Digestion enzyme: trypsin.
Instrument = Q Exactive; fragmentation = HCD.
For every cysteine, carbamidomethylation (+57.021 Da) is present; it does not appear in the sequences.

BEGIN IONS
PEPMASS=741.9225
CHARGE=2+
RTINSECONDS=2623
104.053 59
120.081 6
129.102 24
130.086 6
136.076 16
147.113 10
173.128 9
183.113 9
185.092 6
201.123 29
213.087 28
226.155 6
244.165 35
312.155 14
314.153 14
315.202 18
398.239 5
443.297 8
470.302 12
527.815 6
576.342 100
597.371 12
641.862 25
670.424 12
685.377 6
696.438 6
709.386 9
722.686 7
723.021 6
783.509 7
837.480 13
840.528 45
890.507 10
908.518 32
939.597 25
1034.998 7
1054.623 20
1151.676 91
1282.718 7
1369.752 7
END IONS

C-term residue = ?
K, that is, lysine.

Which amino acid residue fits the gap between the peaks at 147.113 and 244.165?
The step is 97.052; proline (P) has residue mass 97.053 and matches it.

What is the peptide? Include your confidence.
ISMPDVGLNLKAPK, 99%

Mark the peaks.
y1 (147.113), y2 (244.165), y3 (315.202), y4 (443.297), y6 (670.424), y7 (783.509), y8 (840.528), y9 (939.597), y9++ (470.302), y10 (1054.623), y10++ (527.815), y11 (1151.676), y11++ (576.342), y12 (1282.718), y12++ (641.862), y13 (1369.752), y13++ (685.377), b2 (201.123), y1-H2O (129.102), y1-NH3 (130.086), y2-H2O (226.155), b2-H2O (183.113), b3-H2O (314.153), a2 (173.128), internal-PD-CO (185.092), internal-PD (213.087), internal-PDV (312.155), internal-GLNL (398.239), M immonium (104.053)

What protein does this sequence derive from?
Neuroblast differentiation-associated protein AHNAK (AHNAK, Q09666), residues 1579 to 1592.

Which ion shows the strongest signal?
You are looking at y11++ at m/z 576.342, which corresponds to the last 11 residues (PDVGLNLKAPK), charge 2+.

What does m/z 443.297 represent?
It is y4 at m/z 443.297: the last 4 residues (KAPK), charge 1+.

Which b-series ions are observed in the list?
b2.